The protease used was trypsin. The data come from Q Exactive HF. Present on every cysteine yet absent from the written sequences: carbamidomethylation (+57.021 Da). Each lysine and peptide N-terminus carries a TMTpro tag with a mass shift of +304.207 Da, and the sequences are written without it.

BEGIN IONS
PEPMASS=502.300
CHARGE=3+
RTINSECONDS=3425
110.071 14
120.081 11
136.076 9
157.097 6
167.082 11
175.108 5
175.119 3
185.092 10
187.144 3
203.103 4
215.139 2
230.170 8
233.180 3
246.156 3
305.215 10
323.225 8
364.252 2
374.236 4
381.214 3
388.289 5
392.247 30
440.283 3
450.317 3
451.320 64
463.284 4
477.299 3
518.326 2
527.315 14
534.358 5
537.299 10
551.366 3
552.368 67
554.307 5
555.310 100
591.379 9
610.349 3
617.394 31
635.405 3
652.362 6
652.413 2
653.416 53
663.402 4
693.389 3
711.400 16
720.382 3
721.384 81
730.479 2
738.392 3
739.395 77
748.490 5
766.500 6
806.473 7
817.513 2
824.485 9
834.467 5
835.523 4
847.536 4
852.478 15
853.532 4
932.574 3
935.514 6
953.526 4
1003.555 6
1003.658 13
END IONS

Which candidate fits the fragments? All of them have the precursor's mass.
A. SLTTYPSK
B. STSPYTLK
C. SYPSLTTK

Chosen: C (SYPSLTTK). The b and y ion matches total 3 for A, 3 for B and 11 for C.

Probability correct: 0.99
Matched peaks: [(136.076, "imm. Y"), (157.097, "internal PS-28"), (167.082, "internal PS-18"), (175.108, "internal TT-28"), (185.092, "internal PS"), (187.144, "internal LT-28"), (203.103, "internal TT"), (215.139, "internal LT"), (305.215, "tag ion"), (364.252, "a1"), (392.247, "b1"), (451.320, "y1"), (527.315, "a2"), (534.358, "y2-18"), (537.299, "b2-18"), (552.368, "y2"), (555.310, "b2"), (635.405, "y3-18"), (652.362, "b3"), (653.416, "y3"), (711.400, "a4"), (721.384, "b4-18"), (739.395, "b4"), (748.490, "y4-18"), (766.500, "y4"), (824.485, "a5"), (834.467, "b5-18"), (835.523, "y5-18"), (852.478, "b5"), (853.532, "y5"), (932.574, "y6-18"), (935.514, "b6-18"), (953.526, "b6")]